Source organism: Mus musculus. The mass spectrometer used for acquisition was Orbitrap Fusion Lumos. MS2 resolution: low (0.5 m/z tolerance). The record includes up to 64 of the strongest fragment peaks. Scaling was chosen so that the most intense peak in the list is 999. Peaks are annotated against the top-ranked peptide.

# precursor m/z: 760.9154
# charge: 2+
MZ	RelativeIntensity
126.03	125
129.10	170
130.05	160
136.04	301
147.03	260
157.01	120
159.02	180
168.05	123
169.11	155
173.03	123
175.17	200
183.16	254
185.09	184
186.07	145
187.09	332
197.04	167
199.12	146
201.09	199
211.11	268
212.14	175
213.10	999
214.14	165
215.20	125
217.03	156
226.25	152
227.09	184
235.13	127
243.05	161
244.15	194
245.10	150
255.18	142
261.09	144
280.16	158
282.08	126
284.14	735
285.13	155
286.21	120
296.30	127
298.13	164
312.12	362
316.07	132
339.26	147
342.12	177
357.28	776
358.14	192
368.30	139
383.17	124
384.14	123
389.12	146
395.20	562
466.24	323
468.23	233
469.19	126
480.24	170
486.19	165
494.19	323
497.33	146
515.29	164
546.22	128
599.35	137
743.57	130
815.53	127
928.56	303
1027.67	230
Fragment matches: 129.10 y1-H2O+ | 147.03 y1+ | 183.16 b2+ | 280.16 b3+ | 339.26 y3-H2O+ | 357.28 y3+ | 358.14 y3+ iso1 | 395.20 b4+ | 466.24 a5+ | 486.19 y4+ | 494.19 b5+ | 599.35 y5+ | 815.53 y7+ | 928.56 y8+ | 1027.67 y9+
Peptide matches:
1. (-17.03)-QAPDVVLDTLEPLK - confident, 99%
Mods: ammonia loss on the N-terminus
Calculated mass: 1519.8134 Da
Precursor error: +1.9 ppm
Explained intensity: 30%
Protein: SLIT-ROBO Rho GTPase-activating protein 3 (Srgap3, Q812A2)
Residues: 986-999
Taxon: Mus musculus
Observed mass: 1519.816 Da
Residues the ladder does not order: Q1-A2, D8-T9, P12-L13